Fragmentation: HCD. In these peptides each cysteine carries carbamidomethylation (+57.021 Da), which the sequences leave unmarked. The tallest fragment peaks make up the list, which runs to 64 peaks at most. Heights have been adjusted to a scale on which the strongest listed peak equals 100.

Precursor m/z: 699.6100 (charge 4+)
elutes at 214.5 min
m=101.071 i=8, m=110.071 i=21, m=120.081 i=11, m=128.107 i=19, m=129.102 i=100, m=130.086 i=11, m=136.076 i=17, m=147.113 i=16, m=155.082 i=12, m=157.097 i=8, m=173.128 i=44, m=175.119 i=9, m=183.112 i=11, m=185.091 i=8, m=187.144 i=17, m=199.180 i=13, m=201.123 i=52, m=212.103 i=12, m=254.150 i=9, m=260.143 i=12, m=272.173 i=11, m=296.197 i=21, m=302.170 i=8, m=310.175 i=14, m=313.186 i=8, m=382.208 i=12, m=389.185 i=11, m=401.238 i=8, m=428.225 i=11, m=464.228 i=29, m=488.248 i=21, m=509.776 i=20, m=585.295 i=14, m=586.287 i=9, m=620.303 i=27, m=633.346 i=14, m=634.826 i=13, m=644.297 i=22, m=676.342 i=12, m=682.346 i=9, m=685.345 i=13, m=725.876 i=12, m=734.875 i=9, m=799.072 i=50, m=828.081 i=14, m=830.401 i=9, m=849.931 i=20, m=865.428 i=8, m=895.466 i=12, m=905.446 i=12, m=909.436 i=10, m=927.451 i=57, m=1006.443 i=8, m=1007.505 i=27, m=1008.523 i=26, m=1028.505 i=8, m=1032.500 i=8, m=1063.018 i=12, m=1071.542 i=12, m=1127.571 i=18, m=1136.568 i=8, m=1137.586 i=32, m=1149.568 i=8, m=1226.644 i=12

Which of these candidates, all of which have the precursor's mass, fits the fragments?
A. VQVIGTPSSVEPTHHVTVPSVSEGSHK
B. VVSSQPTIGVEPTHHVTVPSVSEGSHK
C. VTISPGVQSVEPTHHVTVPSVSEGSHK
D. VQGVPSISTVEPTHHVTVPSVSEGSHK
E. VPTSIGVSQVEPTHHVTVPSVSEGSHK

C - VTISPGVQSVEPTHHVTVPSVSEGSHK. Compare the matched b and y ions: 11 for A, 10 for B, 17 for C, 10 for D and 12 for E.

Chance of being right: 0.90
Fragment matches:
imm. Q 101.071
imm. H 110.071
y1-18 129.102
y1-17 130.086
y1 147.113
int PG 155.082
int GV 157.097
a2 173.128
b2-18 183.112
int SP 185.091
b2 201.123
int PGV 254.150
b3-18 296.197
int TIS 302.170
int PGVQ 382.208
b4 401.238
y4 428.225
y9^2 464.228
y6 644.297
y13^2 682.346
y23^3 799.072
y24^3 828.081
y8 830.401
y16^2 849.931
y17-18^2 905.446
y9-18 909.436
y9 927.451
y19^2 1007.505
y10-18 1008.523
y20-17^2 1063.018
y20^2 1071.542
y11 1127.571
y22^2 1149.568
y12 1226.644